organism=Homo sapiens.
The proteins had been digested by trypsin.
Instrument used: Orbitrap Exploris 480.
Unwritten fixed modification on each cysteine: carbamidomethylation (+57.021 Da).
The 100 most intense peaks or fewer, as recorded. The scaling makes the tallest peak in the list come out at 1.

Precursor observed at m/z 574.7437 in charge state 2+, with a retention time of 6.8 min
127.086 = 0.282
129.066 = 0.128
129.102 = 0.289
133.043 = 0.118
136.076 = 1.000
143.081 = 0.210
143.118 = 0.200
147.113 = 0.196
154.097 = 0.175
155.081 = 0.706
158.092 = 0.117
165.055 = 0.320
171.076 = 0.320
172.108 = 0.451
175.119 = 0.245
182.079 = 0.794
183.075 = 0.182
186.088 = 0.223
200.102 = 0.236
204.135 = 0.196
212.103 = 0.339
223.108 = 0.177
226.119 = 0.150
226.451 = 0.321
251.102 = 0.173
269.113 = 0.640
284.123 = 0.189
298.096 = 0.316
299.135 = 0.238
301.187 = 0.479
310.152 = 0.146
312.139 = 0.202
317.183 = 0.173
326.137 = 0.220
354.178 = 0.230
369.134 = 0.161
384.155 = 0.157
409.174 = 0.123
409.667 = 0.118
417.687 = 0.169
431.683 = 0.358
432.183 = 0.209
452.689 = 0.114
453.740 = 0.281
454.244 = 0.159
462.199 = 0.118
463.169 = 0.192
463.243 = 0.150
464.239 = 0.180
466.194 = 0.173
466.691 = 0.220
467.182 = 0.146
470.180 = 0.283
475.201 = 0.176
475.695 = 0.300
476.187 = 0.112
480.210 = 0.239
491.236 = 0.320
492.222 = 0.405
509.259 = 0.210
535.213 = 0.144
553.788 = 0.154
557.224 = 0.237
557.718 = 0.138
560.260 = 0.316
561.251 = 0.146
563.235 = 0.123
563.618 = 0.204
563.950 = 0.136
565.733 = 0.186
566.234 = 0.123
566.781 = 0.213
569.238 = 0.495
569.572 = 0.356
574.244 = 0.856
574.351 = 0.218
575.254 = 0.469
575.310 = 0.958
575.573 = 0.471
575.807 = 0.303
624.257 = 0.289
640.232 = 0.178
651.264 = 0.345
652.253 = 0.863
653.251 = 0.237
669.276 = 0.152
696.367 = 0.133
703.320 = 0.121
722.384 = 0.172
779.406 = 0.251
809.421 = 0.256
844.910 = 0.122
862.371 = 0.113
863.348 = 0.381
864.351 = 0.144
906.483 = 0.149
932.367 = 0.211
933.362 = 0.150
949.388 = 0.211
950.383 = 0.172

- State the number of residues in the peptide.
  10 residues.

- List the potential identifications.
  QATAHCPNSY (0.99)

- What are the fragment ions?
  182.079 is y1, 269.113 is y2, 480.210 is y4, 640.232 is y5, 949.388 is y8, 475.201 is y8^2, 200.102 is b2, 669.276 is b6, 251.102 is y2-H2O, 462.199 is y4-H2O, 932.367 is y8-NH3, 466.194 is y8-H2O^2, 183.075 is b2-NH3, 284.123 is b3-NH3, 354.178 is b4-H2O, 491.236 is b5-H2O, 492.222 is b5-NH3, 651.264 is b6-H2O, 652.253 is b6-NH3, 326.137 is b6-H2O^2, 862.371 is b8-H2O, 863.348 is b8-NH3, 431.683 is b8-H2O^2, 475.695 is b9-NH3^2, 172.108 is a2, 565.733 is parent-H2O^2, 299.135 is int(PNS), 310.152 is int(TAH), 369.134 is int(AHC), 470.180 is int(TAHC), 133.043 is imm C(cam), 136.076 is imm Y, 432.183 is b8-H2O^2 isotope, 566.234 is parent-H2O^2 isotope, 653.251 is b6-NH3 isotope, 864.351 is b8-NH3 isotope, 950.383 is y8 isotope

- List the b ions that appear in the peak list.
  b2 and b6.